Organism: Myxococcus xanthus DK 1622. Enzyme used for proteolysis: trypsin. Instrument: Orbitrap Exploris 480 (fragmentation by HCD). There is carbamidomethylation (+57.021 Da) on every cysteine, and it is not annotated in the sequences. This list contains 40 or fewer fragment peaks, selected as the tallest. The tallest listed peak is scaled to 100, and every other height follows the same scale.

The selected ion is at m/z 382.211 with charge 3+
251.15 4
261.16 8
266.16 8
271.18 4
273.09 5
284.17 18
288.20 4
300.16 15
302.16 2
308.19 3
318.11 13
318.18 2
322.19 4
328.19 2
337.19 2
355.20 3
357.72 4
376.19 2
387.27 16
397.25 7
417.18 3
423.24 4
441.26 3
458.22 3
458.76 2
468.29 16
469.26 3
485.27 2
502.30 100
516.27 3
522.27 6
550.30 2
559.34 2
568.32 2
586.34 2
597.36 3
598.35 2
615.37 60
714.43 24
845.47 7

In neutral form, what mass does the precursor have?
Neutral mass: 1143.611 Da; formula: (m/z − 1.00728) × 3.

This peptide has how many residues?
10 residues.

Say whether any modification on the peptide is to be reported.
No, none to report.

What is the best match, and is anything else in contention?
1. LDAMVFALHK, probability 0.99

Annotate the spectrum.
{"284.17": "y2", "397.25": "y3", "468.29": "y4", "308.19": "y5++", "714.43": "y6", "357.72": "y6++", "845.47": "y7", "423.24": "y7++", "458.76": "y8++", "516.27": "y9++", "300.16": "b3", "266.16": "y2-H2O", "251.15": "int(LH)", "302.16": "int(AMV)", "318.11": "int(DAM)", "318.18": "int(VFA)", "322.19": "int(ALH)", "417.18": "int(DAMV)", "469.26": "int(FALH)"}

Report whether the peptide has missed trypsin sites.
None present.

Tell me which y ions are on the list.
y2, y3, y4, y5, y6, y7, y8 and y9.